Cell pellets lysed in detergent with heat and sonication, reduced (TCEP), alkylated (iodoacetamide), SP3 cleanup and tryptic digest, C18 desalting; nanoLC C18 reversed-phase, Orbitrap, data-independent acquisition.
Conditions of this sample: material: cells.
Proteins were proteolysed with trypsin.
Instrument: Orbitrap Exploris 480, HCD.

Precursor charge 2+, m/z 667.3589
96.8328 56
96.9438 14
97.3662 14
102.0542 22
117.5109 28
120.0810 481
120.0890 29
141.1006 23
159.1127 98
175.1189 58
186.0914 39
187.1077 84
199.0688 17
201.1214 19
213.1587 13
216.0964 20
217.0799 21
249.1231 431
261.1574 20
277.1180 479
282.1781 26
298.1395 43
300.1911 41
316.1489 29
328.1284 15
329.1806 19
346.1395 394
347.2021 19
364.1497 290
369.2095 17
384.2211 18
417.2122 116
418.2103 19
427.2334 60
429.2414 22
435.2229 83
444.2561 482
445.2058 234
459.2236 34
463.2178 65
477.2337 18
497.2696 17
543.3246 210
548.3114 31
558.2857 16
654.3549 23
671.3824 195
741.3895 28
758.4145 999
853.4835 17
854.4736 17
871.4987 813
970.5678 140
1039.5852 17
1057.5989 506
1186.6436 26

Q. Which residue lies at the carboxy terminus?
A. That is arginine (R).

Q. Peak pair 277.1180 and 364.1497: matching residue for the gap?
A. Between the peaks lies a gap of 87.0317, matching serine (S), for which the residue mass is 87.0320.

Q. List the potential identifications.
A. FESVISQVPTAR, probability 99%

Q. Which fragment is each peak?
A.
m/z 175.1189: y1
m/z 347.2021: y3
m/z 444.2561: y4
m/z 543.3246: y5
m/z 671.3824: y6
m/z 758.4145: y7
m/z 871.4987: y8
m/z 970.5678: y9
m/z 1057.5989: y10
m/z 1186.6436: y11
m/z 277.1180: b2
m/z 364.1497: b3
m/z 463.2178: b4
m/z 427.2334: y4-NH3
m/z 654.3549: y6-NH3
m/z 741.3895: y7-NH3
m/z 853.4835: y8-H2O
m/z 854.4736: y8-NH3
m/z 1039.5852: y10-H2O
m/z 346.1395: b3-H2O
m/z 445.2058: b4-H2O
m/z 558.2857: b5-H2O
m/z 249.1231: a2
m/z 435.2229: a4
m/z 159.1127: internal SV-CO
m/z 187.1077: internal SV
m/z 201.1214: internal IS
m/z 213.1587: internal VI
m/z 216.0964: internal SQ
m/z 217.0799: internal ES
m/z 298.1395: internal ESV-H2O
m/z 300.1911: internal SVI
m/z 316.1489: internal ESV
m/z 329.1806: internal ISQ
m/z 102.0542: imm E
m/z 120.0810: imm F